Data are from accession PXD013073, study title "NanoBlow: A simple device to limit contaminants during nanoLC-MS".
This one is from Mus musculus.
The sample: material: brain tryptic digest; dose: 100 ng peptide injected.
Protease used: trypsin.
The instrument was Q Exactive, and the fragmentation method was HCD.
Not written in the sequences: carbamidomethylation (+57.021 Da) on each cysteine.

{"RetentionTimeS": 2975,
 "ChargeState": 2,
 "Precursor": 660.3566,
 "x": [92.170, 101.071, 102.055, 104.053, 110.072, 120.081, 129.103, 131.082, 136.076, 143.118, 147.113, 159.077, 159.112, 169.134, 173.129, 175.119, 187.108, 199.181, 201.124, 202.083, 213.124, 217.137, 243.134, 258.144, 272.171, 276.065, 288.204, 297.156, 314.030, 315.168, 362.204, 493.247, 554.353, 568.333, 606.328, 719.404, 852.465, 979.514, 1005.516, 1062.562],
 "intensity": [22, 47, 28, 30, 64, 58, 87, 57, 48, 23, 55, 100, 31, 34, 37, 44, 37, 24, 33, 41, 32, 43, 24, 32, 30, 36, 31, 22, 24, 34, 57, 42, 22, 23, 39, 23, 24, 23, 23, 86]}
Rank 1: SAVGSAQLLMSQK, probability 99%
Chemical formula: C55H98N16O19S | Calculated mass: 1318.6915 Da | Precursor mass error: +5.4 ppm | Measured neutral mass: 1318.699 Da
Assigned peaks:
101.07 → imm. Q
104.05 → imm. M
129.10 → y1-H2O
131.08 → a2
147.11 → y1
159.08 → b2
258.14 → b3
297.16 → b4-H2O
315.17 → b4
362.20 → y3
493.25 → y4
606.33 → y5
1062.56 → y10